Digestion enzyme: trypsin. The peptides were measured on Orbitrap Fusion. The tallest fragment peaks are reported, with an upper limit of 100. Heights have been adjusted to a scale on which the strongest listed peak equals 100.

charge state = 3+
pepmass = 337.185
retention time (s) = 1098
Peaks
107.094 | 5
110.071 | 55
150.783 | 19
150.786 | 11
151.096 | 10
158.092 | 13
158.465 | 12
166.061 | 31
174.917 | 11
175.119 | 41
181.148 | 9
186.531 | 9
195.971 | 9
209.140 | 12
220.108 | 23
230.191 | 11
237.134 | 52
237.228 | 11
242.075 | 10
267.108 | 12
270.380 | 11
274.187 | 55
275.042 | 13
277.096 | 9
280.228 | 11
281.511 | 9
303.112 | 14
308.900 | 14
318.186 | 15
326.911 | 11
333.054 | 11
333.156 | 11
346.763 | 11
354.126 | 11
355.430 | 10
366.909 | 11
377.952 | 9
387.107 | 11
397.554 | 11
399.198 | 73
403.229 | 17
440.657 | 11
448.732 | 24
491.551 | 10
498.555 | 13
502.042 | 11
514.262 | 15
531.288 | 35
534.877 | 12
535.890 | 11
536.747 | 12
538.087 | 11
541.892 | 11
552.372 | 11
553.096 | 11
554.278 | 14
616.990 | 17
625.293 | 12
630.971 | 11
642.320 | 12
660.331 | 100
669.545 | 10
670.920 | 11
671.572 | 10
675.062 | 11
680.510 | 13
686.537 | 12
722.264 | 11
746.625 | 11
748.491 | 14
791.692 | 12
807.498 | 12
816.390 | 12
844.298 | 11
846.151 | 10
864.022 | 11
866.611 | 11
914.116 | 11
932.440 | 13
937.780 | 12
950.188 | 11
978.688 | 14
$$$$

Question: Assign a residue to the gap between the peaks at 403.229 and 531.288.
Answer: The observed gap, 128.059, agrees with the residue mass of glutamine (Q), 128.059.

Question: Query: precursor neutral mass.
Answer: Mass (neutral) 1008.533 Da, computed as (m/z − 1.00728) × 3.

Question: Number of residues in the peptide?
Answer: Residues: 8.

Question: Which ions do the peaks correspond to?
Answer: 175.119 is y1 +R, 274.187 is y2 +V, 403.229 is y3 +E, 531.288 is y4 +Q, 660.331 is y5 +E, 399.198 is y6++ +H, 448.732 is y7++ +V, 158.092 is y1-NH3, 514.262 is y4-NH3, 642.320 is y5-H2O, 110.071 is immonium H

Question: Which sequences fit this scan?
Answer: {"LVHEQEVR": 0.99}

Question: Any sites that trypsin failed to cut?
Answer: None present.

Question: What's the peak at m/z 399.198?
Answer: The peak at m/z 399.198 is y6++: the last 6 residues (HEQEVR), charge 2+.

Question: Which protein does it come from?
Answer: A1 protein (A1, Q8W1S3), residues 53 to 60; it is shared, with other genes numbering 2.

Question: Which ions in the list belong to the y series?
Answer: y1, y2, y3, y4, y5, y6 and y7.